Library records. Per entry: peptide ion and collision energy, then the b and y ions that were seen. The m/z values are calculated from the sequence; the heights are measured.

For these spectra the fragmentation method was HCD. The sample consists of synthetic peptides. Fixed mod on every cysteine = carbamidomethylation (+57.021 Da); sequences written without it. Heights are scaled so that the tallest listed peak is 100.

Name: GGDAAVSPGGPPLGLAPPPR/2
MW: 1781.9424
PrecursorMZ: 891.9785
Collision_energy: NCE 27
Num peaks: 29
230.077 2 b(3)
272.172 1 y(2)
301.114 5 b(4)
369.224 4 y(3)
372.151 26 b(5)
466.277 41 y(4)
471.220 20 b(6)
507.808 5 y(10)^2
537.314 9 y(5)
558.252 25 b(7)
613.356 31 y(13)^2
650.398 1 y(6)
655.305 1 b(8)
656.872 33 y(14)^2
706.406 3 y(15)^2
707.420 5 y(7)
712.326 2 b(9)
769.348 6 b(10)
917.557 2 y(9)
1014.609 18 y(10)
1071.631 6 y(11)
1076.537 2 b(13)
1128.652 8 y(12)
1225.705 100 y(13)
1246.643 2 b(15)
1312.737 61 y(14)
1317.680 10 b(16)
1411.806 9 y(15)
1482.843 1 y(16)

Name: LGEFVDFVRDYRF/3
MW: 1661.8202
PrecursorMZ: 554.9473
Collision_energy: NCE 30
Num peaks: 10
171.113 17 b(2)
300.155 7 b(3)
428.227 2 y(6)^2
485.251 33 y(3)
501.761 15 y(7)^2
559.275 13 y(8)^2
608.809 21 y(9)^2
682.343 36 y(10)^2
746.865 31 y(11)^2
775.375 100 y(12)^2

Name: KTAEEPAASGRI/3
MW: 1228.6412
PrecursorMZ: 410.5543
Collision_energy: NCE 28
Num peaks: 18
132.102 9 y(1)
216.632 4 y(4)^2
230.150 3 b(2)
252.150 5 y(5)^2
280.140 3 b(5)^2
301.187 2 b(3)
328.666 9 b(6)^2
336.195 28 y(7)^2
345.224 18 y(3)
430.230 12 b(4)
432.257 70 y(4)
503.294 100 y(5)
559.272 97 b(5)
574.331 32 y(6)
656.325 2 b(6)
671.383 11 y(7)
727.362 22 b(7)
798.399 2 b(8)

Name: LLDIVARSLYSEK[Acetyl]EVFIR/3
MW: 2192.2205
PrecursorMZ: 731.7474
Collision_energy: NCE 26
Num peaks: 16
175.119 3 y(1)
227.175 11 b(2)
342.202 14 b(3)
417.248 3 y(6)^2
435.271 4 y(3)
534.340 3 y(4)
663.382 10 y(5)
820.444 16 y(13)^2
833.488 9 y(6)
869.978 38 y(14)^2
926.520 18 y(15)^2
981.609 4 b(9)
984.033 100 y(16)^2
1040.575 18 y(17)^2
1049.563 11 y(8)
1144.672 4 b(10)

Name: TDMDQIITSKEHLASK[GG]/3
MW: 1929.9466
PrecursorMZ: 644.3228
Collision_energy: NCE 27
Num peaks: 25
217.082 69 b(2)
261.156 21 y(1)
348.122 6 b(3)
348.188 20 y(2)
419.225 11 y(3)
463.149 8 b(4)
507.272 7 y(8)^2
532.309 4 y(4)
557.796 14 y(9)^2
591.208 7 b(5)
614.338 25 y(10)^2
669.368 5 y(5)
670.880 18 y(11)^2
700.330 8 b(12)^2
704.292 7 b(6)
734.910 25 y(12)^2
756.872 5 b(13)^2
792.423 53 y(13)^2
817.376 5 b(7)
835.906 9 b(15)^2
857.943 100 y(14)^2
915.457 38 y(15)^2
1013.537 9 y(8)
1114.585 17 y(9)
1227.669 13 y(10)

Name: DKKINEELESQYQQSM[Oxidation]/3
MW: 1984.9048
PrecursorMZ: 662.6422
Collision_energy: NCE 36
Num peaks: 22
166.053 100 y(1)
244.129 8 b(2)
253.085 82 y(2)
372.224 6 b(3)
381.144 8 y(3)
429.222 5 b(7)^2
485.308 7 b(4)
485.764 6 b(8)^2
509.202 2 y(4)
550.285 6 b(9)^2
593.801 5 b(10)^2
599.351 3 b(5)
657.830 8 b(11)^2
672.266 1 y(5)
728.394 5 b(6)
739.362 5 b(12)^2
803.391 2 b(13)^2
857.436 10 b(7)
970.520 5 b(8)
1099.563 4 b(9)
1186.595 1 b(10)
1314.654 2 b(11)

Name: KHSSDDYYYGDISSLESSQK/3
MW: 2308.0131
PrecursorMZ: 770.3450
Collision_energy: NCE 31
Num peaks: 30
147.113 10 y(1)
266.161 9 b(2)
275.171 7 y(2)
335.643 1 b(6)^2
353.193 3 b(3)
362.203 15 y(3)
417.175 10 b(7)^2
440.225 1 b(4)
449.235 34 y(4)
498.707 10 b(8)^2
555.252 6 b(5)
578.278 29 y(5)
580.238 9 b(9)^2
608.749 1 b(10)^2
666.262 31 b(11)^2
670.279 12 b(6)
691.362 22 y(6)
722.804 3 b(12)^2
766.320 3 b(13)^2
778.394 38 y(7)
833.342 41 b(7)
865.426 100 y(8)
978.510 12 y(9)
996.406 65 b(8)
1093.537 12 y(10)
1150.559 38 y(11)
1159.469 7 b(9)
1216.491 4 b(10)
1313.622 13 y(12)
1331.517 25 b(11)

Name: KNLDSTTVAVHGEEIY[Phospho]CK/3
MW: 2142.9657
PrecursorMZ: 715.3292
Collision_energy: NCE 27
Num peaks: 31
147.113 12 y(1)
243.145 8 b(2)
307.143 12 y(2)
356.229 10 b(3)
465.748 18 b(9)^2
471.256 13 b(4)
550.173 14 y(3)
558.215 61 y(8)^2
583.812 33 b(11)^2
607.749 13 y(9)^2
612.323 5 b(12)^2
643.268 16 y(10)^2
663.257 13 y(4)
676.844 13 b(13)^2
692.802 9 y(11)^2
741.365 16 b(14)^2
792.300 6 y(5)
793.850 11 y(13)^2
797.907 11 b(15)^2
837.366 34 y(14)^2
859.452 8 b(8)
894.879 37 y(15)^2
921.342 9 y(6)
930.489 18 b(9)
951.421 49 y(16)^2
978.364 70 y(7)
999.437 15 b(17)^2
1008.443 100 y(17)^2
1029.557 33 b(10)
1115.423 23 y(8)
1285.528 12 y(10)